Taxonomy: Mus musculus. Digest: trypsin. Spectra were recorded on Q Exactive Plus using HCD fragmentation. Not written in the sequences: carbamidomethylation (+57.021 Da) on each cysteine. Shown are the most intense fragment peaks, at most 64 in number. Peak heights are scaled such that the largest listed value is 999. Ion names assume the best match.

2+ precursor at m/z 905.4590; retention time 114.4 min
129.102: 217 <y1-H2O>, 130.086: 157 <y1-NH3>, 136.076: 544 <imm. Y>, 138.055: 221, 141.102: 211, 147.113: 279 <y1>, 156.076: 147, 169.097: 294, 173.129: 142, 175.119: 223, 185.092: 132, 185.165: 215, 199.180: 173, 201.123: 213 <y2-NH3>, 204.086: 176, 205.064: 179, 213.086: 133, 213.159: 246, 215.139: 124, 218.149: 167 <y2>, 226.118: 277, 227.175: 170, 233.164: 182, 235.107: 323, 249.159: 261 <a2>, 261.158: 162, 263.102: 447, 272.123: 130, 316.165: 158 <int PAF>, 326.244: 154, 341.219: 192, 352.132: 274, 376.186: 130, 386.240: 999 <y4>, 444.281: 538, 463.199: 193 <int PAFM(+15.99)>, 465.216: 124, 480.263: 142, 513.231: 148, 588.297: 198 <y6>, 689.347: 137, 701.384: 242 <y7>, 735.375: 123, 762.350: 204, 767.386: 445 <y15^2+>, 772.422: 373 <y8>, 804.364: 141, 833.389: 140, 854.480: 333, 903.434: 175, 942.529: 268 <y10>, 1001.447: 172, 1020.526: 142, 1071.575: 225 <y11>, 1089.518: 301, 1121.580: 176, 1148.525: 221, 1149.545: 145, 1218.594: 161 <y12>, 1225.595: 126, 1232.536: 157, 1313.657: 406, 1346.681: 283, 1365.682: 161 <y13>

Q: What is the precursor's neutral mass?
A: The calculation (m/z − 1.00728) × 2 returns 1808.903 Da.

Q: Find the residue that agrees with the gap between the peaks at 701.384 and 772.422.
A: Gap: 71.038 | Match: alanine (A) | Residue mass: 71.037

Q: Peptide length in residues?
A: Residues: 17.

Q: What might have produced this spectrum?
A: LYPAFM(+15.99)EGIALSDPAAK (very high, 99%)

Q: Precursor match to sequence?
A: The calculated value is m/z 905.4582, and the resulting error is +0.9 ppm.

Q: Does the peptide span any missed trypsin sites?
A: Zero missed sites.